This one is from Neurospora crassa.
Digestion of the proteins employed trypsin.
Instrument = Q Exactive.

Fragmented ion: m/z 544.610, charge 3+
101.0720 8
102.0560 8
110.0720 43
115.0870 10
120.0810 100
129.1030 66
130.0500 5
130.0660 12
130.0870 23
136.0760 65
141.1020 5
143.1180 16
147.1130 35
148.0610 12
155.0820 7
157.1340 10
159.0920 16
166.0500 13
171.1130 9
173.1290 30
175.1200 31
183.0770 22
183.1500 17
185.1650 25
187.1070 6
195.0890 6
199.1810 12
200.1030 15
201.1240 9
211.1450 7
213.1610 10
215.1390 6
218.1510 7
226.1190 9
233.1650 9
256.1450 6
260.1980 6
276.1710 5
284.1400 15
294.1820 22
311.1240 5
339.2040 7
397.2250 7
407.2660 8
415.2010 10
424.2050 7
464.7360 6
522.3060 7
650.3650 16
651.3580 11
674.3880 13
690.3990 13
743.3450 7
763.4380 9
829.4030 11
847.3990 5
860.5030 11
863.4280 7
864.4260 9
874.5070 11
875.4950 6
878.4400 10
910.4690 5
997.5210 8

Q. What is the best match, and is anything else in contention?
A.
  AQGIAGHSGYPWLFK - 90%

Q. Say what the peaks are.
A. 120.08 = F immonium, 129.10 = y1-H2O, 136.08 = Y immonium, 110.07 = H immonium, 147.11 = y1, 130.09 = y1-NH3, 183.08 = b2-NH3, 294.18 = y2, 159.09 = W immonium, 200.10 = b2, 690.40 = y5, 407.27 = y3, 101.07 = Q immonium, 997.52 = y8, 397.23 = int PWL, 276.17 = y2-H2O

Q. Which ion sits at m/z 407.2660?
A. The peak at m/z 407.2660 is the ion y3, which here means the last 3 residues (LFK), charge 1+.

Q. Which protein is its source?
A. Acetylornithine deacetylase (NCU02227, Q7S4G6), residues 275 to 289.